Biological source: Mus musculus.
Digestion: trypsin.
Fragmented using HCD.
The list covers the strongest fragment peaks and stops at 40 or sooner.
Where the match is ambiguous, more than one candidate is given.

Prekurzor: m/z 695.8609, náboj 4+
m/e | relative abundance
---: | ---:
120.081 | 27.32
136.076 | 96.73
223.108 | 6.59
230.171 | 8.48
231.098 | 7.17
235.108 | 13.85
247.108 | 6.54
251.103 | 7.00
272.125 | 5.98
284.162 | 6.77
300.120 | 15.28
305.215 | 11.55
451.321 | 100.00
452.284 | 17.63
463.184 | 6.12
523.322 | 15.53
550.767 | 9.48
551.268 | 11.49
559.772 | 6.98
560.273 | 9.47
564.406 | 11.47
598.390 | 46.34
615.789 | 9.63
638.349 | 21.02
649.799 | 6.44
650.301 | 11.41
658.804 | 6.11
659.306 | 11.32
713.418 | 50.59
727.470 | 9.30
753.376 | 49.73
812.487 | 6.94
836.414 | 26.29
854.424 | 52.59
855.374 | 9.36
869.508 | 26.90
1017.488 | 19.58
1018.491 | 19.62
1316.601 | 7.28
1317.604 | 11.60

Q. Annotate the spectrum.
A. y1 +K[+304.2071] = 451.321; y2 +F = 598.390; y3 +D = 713.418; y4 +V = 812.487; y5 +G = 869.508; b1 +[+304.2071]-F = 452.284; b2 +A = 523.322; b3 +D = 638.349; b4 +D = 753.376; b5 +T = 854.424; b6 +Y = 1017.488; b5-H2O = 836.414; b9-H2O = 1316.601; int SY-CO = 223.108; int TE = 231.098; int SY = 251.103; int GVD = 272.125; Imm-F = 120.081; Imm-Y = 136.076; cleaved tag = 305.215; b6 iso1 = 1018.491; b9-H2O iso1 = 1317.604

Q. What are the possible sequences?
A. [+304.2071]-FADDTYTESYISTIGVDFK[+304.2071]
P(correct): 99%